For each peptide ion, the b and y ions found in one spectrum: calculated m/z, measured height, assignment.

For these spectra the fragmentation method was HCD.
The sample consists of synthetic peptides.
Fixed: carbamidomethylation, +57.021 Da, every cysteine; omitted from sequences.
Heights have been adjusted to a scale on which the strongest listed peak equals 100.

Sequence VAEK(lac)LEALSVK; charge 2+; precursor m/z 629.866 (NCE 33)
m=147.113;h=27 [y1] m=171.113;h=88 [b2] m=246.181;h=16 [y2] m=300.155;h=11 [b3] m=333.213;h=44 [y3] m=446.297;h=20 [y4] m=480.292;h=16 [y8²⁺] m=500.271;h=11 [b4] m=517.334;h=41 [y5] m=613.356;h=5 [b5]
m=646.377;h=74 [y6] m=759.461;h=100 [y7] m=959.577;h=47 [y8] m=1088.620;h=49 [y9] m=1159.657;h=28 [y10]

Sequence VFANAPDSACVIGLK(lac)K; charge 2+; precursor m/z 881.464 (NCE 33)
m=147.113;h=10 [y1] m=247.144;h=90 [b2] m=318.181;h=29 [b3] m=347.229;h=52 [y2] m=432.224;h=20 [b4] m=460.313;h=12 [y3] m=503.261;h=40 [b5] m=517.334;h=100 [y4] m=630.419;h=54 [y5] m=715.341;h=8 [b7]
m=729.487;h=23 [y6] m=873.410;h=2 [b9]

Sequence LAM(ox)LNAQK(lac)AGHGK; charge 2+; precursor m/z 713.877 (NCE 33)
m=185.128;h=28 [b2] m=204.134;h=29 [y2] m=332.164;h=76 [b3] m=398.215;h=35 [y4] m=621.817;h=51 [y11²⁺] m=868.464;h=56 [y8] m=982.506;h=100 [y9] m=1095.591;h=76 [y10]

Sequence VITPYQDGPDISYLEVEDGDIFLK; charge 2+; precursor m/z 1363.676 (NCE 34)
m=147.113;h=48 [y1] m=213.160;h=65 [b2] m=260.197;h=49 [y2] m=314.207;h=47 [b3] m=407.265;h=100 [y3] m=411.260;h=52 [b4] m=692.398;h=82 [y6] m=807.425;h=96 [y7] m=936.467;h=74 [y8]

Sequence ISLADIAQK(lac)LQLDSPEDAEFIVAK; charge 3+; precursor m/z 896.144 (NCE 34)
m=147.113;h=36 [y1] m=201.123;h=83 [b2] m=218.150;h=61 [y2] m=314.207;h=49 [b3] m=317.218;h=62 [y3] m=385.245;h=27 [b4] m=430.302;h=31 [y4] m=500.271;h=75 [b5] m=506.787;h=12 [b9²⁺] m=559.790;h=63 [y10²⁺]
m=577.371;h=44 [y5] m=603.306;h=11 [y11²⁺] m=613.356;h=23 [b6] m=684.393;h=16 [b7] m=706.413;h=21 [y6] m=741.414;h=10 [b13²⁺] m=777.451;h=33 [y7] m=812.451;h=52 [b8] m=892.477;h=46 [y8] m=1012.567;h=59 [b9]
m=1021.520;h=38 [y9] m=1118.573;h=100 [y10] m=1125.651;h=7 [b10] m=1205.605;h=58 [y11] m=1253.710;h=7 [b11] m=1320.632;h=74 [y12] m=1433.716;h=44 [y13] m=1561.774;h=10 [y14]

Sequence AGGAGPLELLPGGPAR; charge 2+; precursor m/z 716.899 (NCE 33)
m=129.066;h=16 [b2] m=175.119;h=100 [y1] m=186.087;h=14 [b3] m=257.124;h=23 [b4] m=314.146;h=15 [b5] m=411.199;h=18 [b6] m=653.325;h=72 [b8] m=1090.589;h=96 [b13]

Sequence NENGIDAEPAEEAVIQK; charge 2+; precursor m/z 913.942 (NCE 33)
m=147.113;h=22 [y1] m=244.093;h=31 [b2] m=275.171;h=13 [y2] m=358.136;h=9 [b3] m=388.255;h=28 [y3] m=415.157;h=33 [b4] m=487.324;h=14 [y4] m=558.361;h=13 [y5] m=687.404;h=13 [y6] m=984.536;h=100 [y9]
m=1113.579;h=12 [y10] m=1184.616;h=15 [y11] m=1299.643;h=50 [y12] m=1469.748;h=15 [y14]

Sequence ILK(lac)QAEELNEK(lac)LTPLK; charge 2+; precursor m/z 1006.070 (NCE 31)
m=147.113;h=32 [y1] m=227.175;h=25 [b2] m=260.197;h=6 [y2] m=357.250;h=100 [y3] m=427.292;h=91 [b3] m=458.297;h=47 [y4] m=555.350;h=12 [b4] m=571.381;h=18 [y5] m=620.825;h=2 [b10²⁺] m=626.387;h=11 [b5]
m=693.380;h=4 [y11²⁺] m=755.430;h=8 [b6] m=771.497;h=16 [y6] m=792.928;h=1 [y13²⁺] m=884.472;h=17 [b7] m=892.986;h=14 [y14²⁺] m=900.540;h=11 [y7] m=949.528;h=3 [y15²⁺] m=997.556;h=36 [b8] m=1014.583;h=36 [y8]
m=1127.667;h=42 [y9] m=1240.642;h=11 [b10] m=1256.710;h=36 [y10] m=1385.752;h=53 [y11] m=1440.758;h=5 [b11] m=1456.789;h=54 [y12] m=1584.848;h=40 [y13] m=1784.964;h=5 [y14]

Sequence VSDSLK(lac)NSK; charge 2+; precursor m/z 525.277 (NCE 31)
m=147.113;h=84 [y1] m=187.108;h=59 [b2] m=234.145;h=16 [y2] m=302.135;h=5 [b3] m=331.198;h=2 [y5²⁺] m=348.188;h=39 [y3] m=374.714;h=2 [y6²⁺] m=408.709;h=6 [b7²⁺] m=432.227;h=1 [y7²⁺] m=548.304;h=31 [y4]
m=661.388;h=20 [y5] m=748.420;h=46 [y6] m=816.410;h=10 [b7] m=863.447;h=85 [y7] m=950.479;h=100 [y8]